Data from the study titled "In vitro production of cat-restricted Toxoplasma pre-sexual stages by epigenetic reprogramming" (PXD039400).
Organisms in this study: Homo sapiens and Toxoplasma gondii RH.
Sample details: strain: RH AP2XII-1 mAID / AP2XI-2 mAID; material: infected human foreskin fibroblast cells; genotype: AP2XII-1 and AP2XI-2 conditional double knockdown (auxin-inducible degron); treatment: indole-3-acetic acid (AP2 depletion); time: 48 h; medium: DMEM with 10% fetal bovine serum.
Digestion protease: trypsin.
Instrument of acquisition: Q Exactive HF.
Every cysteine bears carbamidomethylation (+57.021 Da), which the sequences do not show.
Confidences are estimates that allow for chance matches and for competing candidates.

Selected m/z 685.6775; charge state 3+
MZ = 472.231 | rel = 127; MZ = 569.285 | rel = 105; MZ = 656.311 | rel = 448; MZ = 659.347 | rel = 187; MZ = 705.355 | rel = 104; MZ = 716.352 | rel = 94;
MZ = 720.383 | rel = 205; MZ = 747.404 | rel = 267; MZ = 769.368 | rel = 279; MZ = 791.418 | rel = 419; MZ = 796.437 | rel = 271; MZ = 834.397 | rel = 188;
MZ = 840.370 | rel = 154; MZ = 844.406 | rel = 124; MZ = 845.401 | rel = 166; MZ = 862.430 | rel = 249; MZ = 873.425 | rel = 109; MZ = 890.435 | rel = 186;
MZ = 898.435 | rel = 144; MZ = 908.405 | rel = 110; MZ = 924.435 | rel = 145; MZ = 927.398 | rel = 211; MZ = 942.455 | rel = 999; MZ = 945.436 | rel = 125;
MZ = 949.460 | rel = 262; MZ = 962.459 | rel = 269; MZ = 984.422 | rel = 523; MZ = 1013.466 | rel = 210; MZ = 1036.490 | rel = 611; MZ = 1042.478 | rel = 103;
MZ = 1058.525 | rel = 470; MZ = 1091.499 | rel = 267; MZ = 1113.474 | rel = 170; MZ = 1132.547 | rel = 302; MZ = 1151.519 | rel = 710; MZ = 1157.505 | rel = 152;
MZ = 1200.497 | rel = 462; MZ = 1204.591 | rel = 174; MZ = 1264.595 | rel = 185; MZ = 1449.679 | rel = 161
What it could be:
1. HVIQQGGALDSSDSLDREK [very high, 99%]
Mods: none; Elemental formula: C84H139N27O33; Calculated monoisotopic mass: 2054.0029 Da; Precursor error: +3.8 ppm; Observed mass: 2054.011 Da
Peak labels: 747.40 y6 | 862.43 y7 | 949.46 y8 | 1036.49 y9 | 1151.52 y10 | 1264.60 y11 | 1449.68 y14 | 720.38 b7 | 791.42 b8 | 890.44 b17++ | 845.40 y7-NH3